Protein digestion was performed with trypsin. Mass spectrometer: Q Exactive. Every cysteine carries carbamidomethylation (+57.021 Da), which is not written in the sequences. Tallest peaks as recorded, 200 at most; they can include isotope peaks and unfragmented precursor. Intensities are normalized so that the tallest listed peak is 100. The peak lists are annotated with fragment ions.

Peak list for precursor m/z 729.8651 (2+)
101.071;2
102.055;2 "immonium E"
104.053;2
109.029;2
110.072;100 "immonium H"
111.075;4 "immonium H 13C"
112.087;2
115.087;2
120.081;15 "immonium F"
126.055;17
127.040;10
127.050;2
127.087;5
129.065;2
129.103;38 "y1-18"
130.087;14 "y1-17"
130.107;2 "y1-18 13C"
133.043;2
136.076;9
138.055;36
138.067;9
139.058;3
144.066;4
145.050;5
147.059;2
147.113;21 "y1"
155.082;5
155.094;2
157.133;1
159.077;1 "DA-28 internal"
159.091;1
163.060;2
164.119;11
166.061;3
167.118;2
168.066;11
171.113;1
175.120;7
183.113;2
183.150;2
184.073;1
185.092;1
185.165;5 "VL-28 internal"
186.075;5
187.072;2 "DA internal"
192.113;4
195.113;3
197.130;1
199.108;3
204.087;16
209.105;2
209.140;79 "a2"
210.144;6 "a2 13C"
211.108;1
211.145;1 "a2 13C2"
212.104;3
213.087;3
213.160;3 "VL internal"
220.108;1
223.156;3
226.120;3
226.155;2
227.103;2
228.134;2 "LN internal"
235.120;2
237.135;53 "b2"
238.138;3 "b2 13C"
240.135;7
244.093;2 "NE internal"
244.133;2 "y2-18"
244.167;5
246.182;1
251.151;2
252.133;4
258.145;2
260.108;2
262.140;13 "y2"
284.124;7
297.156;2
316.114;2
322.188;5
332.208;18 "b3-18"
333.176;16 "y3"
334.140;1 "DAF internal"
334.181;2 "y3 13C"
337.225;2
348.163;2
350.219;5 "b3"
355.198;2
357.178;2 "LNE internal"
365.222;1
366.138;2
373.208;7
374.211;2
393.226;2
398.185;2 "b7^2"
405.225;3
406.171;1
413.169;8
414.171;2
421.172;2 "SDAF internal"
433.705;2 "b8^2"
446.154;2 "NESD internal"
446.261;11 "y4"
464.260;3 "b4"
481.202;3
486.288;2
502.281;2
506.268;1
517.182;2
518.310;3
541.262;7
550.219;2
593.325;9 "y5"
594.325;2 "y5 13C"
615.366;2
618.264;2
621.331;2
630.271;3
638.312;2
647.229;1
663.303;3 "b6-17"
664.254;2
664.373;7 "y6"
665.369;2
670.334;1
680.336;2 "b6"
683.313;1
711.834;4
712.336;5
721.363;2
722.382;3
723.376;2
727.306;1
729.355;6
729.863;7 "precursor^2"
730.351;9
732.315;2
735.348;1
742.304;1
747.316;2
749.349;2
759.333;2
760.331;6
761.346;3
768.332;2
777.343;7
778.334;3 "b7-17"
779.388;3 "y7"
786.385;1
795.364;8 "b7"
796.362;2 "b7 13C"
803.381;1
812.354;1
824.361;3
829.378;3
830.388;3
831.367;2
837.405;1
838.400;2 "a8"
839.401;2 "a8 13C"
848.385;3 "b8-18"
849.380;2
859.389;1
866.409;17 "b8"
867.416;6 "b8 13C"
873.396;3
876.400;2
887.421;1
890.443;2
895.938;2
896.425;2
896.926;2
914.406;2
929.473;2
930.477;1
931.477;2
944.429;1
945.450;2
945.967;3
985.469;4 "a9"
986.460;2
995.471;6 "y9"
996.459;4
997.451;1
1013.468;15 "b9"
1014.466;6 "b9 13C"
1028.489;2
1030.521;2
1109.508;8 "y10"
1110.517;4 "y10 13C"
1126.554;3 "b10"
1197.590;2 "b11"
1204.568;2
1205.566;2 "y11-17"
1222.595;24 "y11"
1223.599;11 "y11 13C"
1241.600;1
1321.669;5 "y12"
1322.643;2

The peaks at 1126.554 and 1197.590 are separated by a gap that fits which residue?
The separation is 71.036, consistent with alanine (A) at residue mass 71.037.

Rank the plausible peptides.
HVLNESDAFIADK
Est. probability: 99%
Other candidates: n/a

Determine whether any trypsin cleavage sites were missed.
None present.